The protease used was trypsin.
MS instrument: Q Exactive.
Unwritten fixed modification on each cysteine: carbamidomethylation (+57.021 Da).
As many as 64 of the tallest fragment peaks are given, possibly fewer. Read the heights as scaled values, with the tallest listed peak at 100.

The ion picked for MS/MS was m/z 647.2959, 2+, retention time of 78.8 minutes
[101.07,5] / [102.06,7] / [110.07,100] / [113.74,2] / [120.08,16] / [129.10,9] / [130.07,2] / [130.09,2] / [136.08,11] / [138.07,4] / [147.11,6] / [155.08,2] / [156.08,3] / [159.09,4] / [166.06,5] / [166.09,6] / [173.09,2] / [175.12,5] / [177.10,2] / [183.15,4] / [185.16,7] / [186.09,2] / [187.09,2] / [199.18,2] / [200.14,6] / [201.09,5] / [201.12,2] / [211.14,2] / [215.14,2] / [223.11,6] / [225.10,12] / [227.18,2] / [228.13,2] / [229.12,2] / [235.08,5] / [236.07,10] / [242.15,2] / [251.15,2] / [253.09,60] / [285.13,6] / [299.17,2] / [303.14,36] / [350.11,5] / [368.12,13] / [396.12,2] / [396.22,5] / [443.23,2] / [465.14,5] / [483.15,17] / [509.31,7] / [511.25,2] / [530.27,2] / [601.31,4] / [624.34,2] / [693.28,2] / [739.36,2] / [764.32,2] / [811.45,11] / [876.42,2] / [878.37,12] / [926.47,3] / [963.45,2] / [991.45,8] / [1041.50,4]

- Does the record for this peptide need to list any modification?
  No, nothing to report.

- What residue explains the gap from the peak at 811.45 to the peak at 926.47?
  Observed 115.02, residue mass 115.03, matched to aspartate (D).

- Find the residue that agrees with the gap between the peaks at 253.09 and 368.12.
  Subtraction gives 115.03, which matches the residue mass of aspartate (D) (115.03).

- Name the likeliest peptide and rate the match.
  DHDDPLANIHF (confidence 0.99)

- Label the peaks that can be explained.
  110.07 immonium H, 253.09 b2, 303.14 y2, 483.15 b4, 120.08 immonium F, 368.12 b3, 878.37 b8, 225.10 a2, 811.45 y7, 991.45 b9, 509.31 internal PLANI, 200.14 internal NI-CO, 285.13 y2-H2O, 166.09 y1, 396.22 internal PLAN, 465.14 b4-H2O, 350.11 b3-H2O, 235.08 b2-H2O, 183.15 internal PL-CO, 601.31 y5, 1041.50 y9, 926.47 y8, 764.32 b7, 530.27 y4, 211.14 internal PL, 186.09 internal AN, 228.13 internal NI, 693.28 b6, 963.45 a9, 251.15 internal IH, 299.17 internal LAN

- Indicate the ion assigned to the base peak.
  At m/z 110.07 the ion is immonium H, which denotes the immonium ion of histidine.

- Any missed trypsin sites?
  There are none.